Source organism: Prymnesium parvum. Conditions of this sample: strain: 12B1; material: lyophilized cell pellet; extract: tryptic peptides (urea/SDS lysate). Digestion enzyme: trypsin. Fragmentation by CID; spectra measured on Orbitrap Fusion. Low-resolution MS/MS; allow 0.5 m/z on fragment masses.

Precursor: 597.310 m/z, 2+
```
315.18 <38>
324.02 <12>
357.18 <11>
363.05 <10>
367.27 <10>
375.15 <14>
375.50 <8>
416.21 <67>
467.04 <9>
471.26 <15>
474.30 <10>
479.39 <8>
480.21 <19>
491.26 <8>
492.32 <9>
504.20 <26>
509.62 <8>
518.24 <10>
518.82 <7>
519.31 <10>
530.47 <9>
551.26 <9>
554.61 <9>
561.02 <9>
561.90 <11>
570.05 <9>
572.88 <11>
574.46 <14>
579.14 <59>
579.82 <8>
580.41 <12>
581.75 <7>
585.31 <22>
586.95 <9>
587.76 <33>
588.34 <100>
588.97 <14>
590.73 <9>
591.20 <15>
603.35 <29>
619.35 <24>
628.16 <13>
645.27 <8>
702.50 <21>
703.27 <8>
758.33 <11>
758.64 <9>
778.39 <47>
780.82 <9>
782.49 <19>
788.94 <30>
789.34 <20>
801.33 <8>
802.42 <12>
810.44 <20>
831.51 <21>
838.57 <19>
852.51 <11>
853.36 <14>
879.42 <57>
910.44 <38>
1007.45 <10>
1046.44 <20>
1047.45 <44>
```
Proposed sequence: YAQEVEVSLR
ID confidence: almost certain
Close rivals: none
Modified residues: none
Intensity explained: 28%
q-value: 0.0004
From protein: Vacuolar protein sorting-associated protein 52 homolog (AB1Y20_001650, A0AB34K8X3)
Taxon: Prymnesium parvum
Explained peaks: 363.05 b3; 375.15 y3; 416.21 y7++; 474.30 y4 or b4-H2O; 492.32 b4; 585.31 y5-H2O; 588.34 prec-H2O++; 591.20 b5; 603.35 y5; 702.50 y6; 801.33 b7-H2O; 802.42 b7-NH3; 831.51 y7